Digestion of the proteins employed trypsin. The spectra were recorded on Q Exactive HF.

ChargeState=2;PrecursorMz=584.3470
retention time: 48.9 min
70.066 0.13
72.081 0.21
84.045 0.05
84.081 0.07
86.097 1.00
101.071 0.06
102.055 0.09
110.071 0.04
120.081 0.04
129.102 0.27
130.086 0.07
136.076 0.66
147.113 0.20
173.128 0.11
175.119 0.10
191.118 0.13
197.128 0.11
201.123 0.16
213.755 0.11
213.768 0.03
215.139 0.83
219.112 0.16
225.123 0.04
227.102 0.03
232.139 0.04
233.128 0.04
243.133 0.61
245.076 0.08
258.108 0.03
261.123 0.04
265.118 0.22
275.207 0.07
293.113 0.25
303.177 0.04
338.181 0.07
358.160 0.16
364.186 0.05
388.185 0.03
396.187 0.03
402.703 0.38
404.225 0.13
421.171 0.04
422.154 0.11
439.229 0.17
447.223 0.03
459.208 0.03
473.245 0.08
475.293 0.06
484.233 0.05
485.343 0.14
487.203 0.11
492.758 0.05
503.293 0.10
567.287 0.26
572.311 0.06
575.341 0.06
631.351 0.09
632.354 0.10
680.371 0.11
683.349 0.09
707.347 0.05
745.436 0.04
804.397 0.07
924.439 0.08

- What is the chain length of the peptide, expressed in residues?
  The peptide is 10 residues long.

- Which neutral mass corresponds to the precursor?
  Neutral mass = 2 × (m/z − 1.00728) = 1166.679 Da.

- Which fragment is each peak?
  y1 (147.113), y2 (275.207), y4 (485.343), y8^2 (475.293), b2 (219.112), b4 (447.223), b6 (683.349), y1-H2O (129.102), y1-NH3 (130.086), a2 (191.118), parent-H2O^2 (575.341), immonium P (70.066), immonium V (72.081), immonium K-NH3 (84.081), immonium L/I (86.097), immonium H (110.071), immonium F (120.081)

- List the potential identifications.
  AFLDHVPIKK [99%]

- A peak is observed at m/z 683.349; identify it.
  m/z 683.349: b6, the first 6 residues (AFLDHV), charge 1+.

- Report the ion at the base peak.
  m/z 86.097 is labelled immonium L/I, which refers to the immonium ion of leucine or isoleucine.